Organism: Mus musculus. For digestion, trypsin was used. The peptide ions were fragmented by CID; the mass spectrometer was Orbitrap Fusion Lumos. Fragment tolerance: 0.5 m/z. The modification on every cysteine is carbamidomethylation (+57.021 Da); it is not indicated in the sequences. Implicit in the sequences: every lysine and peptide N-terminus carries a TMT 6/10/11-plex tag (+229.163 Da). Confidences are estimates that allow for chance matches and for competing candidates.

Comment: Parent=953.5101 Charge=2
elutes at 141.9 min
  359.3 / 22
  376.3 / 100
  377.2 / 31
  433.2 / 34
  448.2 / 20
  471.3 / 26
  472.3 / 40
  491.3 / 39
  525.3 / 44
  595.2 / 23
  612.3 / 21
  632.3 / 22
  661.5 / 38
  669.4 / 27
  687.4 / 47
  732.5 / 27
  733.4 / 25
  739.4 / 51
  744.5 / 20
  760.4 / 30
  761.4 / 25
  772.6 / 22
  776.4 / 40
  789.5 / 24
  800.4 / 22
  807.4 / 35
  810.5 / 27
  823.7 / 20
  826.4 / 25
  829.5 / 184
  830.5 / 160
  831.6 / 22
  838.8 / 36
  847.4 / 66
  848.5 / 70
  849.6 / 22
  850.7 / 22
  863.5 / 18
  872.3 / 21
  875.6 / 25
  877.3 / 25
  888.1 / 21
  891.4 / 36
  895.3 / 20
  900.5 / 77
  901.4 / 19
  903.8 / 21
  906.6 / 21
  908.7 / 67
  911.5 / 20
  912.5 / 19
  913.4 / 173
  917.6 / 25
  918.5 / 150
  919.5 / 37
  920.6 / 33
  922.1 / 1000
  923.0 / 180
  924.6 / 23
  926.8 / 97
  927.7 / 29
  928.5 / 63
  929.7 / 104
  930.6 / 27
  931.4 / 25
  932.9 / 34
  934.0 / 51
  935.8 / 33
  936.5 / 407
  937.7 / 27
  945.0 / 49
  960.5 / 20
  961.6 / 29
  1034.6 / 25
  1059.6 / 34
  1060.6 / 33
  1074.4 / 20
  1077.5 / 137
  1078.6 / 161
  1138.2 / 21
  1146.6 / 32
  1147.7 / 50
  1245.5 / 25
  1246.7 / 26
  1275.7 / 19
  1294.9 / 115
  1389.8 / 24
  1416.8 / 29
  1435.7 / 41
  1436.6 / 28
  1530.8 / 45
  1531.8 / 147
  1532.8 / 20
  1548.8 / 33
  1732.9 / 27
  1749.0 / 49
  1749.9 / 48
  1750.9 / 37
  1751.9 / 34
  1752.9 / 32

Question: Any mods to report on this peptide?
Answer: Nope.

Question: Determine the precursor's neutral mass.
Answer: 1905.006 Da, which is the difference m/z − 1.00728 multiplied by 2.

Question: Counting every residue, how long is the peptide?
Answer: The peptide is 13 residues long.

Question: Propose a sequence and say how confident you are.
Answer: ELCQSVMPAGIDK
Assignment confidence: firm

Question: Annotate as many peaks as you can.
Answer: 376.3 -> y1 | 491.3 -> y2 | 661.5 -> y4 | 829.5 -> y6 | 960.5 -> y7 | 472.3 -> b2 | 632.3 -> b3 | 760.4 -> b4 | 847.4 -> b5 | 1077.5 -> b7 | 1245.5 -> b9 | 1416.8 -> y11-H2O | 928.5 -> b6-H2O | 929.7 -> b6-NH3 | 918.5 -> a6 | 377.2 -> y1 isotope | 930.6 -> b6-NH3 isotope

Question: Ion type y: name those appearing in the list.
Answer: y1, y2, y4, y6 and y7.